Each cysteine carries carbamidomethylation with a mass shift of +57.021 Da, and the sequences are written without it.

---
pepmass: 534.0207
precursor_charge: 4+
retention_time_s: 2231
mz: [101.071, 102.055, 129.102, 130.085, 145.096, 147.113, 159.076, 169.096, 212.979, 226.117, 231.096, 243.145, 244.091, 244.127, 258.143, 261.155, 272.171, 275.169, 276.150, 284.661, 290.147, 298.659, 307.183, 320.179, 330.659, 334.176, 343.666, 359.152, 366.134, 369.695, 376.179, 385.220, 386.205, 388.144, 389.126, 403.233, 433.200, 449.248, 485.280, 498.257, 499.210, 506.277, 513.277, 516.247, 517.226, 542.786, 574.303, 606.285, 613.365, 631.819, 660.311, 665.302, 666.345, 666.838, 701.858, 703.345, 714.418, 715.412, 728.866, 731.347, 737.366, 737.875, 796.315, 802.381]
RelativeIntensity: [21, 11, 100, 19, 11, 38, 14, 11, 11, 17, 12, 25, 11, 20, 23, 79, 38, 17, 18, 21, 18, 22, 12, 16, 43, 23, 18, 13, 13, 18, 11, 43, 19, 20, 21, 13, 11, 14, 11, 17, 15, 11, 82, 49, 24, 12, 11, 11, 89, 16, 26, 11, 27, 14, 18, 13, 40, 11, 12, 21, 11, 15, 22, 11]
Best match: unidentified

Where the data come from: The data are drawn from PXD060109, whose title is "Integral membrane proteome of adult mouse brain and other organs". Taxonomy: Mus musculus. Recorded for this sample: genotype: wild type; material: skeletal muscle; extract: integral membrane fraction (carbonate-extracted); time: adult. Proteins were digested with trypsin.